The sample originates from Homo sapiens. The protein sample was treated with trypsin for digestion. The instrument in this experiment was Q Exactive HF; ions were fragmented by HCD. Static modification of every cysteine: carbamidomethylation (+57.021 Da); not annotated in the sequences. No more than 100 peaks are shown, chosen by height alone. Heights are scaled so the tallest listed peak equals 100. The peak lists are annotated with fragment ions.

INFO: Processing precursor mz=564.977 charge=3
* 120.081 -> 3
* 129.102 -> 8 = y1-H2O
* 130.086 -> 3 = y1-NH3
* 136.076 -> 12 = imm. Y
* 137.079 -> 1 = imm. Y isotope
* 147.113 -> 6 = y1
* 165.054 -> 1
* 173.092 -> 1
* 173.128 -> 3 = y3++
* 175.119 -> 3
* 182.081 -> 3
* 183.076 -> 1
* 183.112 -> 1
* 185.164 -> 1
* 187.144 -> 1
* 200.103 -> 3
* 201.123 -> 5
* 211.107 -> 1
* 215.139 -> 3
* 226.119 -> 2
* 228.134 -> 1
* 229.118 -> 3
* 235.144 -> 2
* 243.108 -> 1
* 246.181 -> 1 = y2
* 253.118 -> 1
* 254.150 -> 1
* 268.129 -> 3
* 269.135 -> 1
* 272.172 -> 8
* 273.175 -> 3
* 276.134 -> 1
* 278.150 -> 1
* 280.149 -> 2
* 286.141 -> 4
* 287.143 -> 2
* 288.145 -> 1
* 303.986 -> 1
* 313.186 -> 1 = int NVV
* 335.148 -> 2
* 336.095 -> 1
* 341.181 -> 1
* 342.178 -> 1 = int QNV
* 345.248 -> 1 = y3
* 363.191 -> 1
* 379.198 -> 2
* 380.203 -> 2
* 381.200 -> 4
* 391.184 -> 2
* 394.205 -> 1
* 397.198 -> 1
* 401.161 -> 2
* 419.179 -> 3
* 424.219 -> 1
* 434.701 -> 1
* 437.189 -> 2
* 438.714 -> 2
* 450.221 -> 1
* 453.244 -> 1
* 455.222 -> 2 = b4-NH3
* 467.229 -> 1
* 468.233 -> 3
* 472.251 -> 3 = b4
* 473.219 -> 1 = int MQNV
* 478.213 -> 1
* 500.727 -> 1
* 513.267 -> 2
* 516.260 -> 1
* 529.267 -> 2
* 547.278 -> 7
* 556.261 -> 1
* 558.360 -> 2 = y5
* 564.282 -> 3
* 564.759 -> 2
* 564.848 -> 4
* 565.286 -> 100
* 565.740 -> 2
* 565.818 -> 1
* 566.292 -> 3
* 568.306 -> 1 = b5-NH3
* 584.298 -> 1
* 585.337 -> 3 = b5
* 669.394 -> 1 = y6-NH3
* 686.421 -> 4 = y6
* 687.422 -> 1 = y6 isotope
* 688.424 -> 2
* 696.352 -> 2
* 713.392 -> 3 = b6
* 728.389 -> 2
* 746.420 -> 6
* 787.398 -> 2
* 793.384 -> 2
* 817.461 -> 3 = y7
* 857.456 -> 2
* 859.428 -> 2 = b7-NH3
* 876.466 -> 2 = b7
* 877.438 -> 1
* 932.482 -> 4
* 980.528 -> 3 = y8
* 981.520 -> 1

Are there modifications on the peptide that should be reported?
Modifications to report: none.

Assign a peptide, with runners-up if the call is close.
KTNQLQYMQNVVVK (confidence 99%)

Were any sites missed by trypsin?
1, located after K1.

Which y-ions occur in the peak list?
y1, y2, y3, y5, y6, y7 and y8.

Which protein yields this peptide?
Bromodomain-containing protein 3 (BRD3, Q15059), residues 35 to 48.

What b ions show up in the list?
b4, b5, b6 and b7.